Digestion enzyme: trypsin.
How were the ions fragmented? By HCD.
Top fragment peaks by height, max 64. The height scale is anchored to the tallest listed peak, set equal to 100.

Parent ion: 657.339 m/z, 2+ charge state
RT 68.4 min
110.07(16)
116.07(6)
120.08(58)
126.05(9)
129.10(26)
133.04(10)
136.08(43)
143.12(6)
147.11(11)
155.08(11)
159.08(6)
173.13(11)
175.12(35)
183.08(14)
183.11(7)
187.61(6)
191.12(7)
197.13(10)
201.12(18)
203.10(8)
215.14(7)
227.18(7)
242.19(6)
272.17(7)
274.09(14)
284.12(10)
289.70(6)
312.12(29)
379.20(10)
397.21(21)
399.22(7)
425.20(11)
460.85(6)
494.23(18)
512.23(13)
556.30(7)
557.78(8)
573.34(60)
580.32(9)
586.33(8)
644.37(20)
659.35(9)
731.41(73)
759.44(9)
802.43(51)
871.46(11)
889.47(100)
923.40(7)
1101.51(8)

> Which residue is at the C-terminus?
Arginine, symbol R.

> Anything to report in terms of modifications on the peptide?
Yes. To be listed: cyclisation to pyroglutamate on the N-terminus.

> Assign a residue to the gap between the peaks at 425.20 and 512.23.
That is a gap of 87.03, so it matches serine (S) (residue mass 87.03).

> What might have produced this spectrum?
#1 [-17.0265]-QAEISASAPTSLR 99%

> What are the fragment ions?
a2 = 155.08 | internal SA = 159.08 | internal IS-28 = 173.13 | y1 = 175.12 | b2 = 183.08 | internal IS-18 = 183.11 | internal IS = 201.12 | a3 = 284.12 | b3 = 312.12 | internal PTSL = 399.22 | b4 = 425.20 | b5-18 = 494.23 | b5 = 512.23 | y5-17 = 556.30 | y11-17^2 = 557.78 | y5 = 573.34 | y6 = 644.37 | y7 = 731.41 | y8 = 802.43 | y9-18 = 871.46 | y9 = 889.47

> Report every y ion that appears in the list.
y1, y5, y6, y7, y8 and y9.

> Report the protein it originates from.
Sex hormone-binding globulin (SHBG, P04278), residues 203 to 215.